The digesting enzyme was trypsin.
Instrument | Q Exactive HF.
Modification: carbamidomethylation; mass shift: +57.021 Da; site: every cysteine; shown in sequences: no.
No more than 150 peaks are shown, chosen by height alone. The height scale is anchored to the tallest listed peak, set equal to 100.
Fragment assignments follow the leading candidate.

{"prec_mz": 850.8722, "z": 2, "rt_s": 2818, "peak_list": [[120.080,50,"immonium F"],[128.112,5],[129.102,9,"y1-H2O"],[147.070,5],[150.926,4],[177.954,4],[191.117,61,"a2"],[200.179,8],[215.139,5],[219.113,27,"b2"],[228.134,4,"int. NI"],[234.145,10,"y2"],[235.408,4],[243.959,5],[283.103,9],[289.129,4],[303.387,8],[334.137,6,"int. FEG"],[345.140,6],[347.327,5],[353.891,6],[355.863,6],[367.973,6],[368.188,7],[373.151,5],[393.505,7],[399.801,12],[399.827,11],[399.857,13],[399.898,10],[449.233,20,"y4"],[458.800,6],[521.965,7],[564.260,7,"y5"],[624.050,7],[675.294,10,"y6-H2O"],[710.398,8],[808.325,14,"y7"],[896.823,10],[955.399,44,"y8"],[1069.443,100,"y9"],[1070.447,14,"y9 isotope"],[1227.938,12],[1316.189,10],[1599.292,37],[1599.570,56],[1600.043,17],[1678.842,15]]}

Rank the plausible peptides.
1) AFEGNINFDEDNTSK - 0.99

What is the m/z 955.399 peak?
For m/z 955.399, the assignment is y8: the last 8 residues (FDEDNTSK), charge 1+.

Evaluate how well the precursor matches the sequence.
The computed m/z is 850.8736; the error is therefore -1.6 ppm.

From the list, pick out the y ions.
y2, y4, y5, y7, y8 and y9.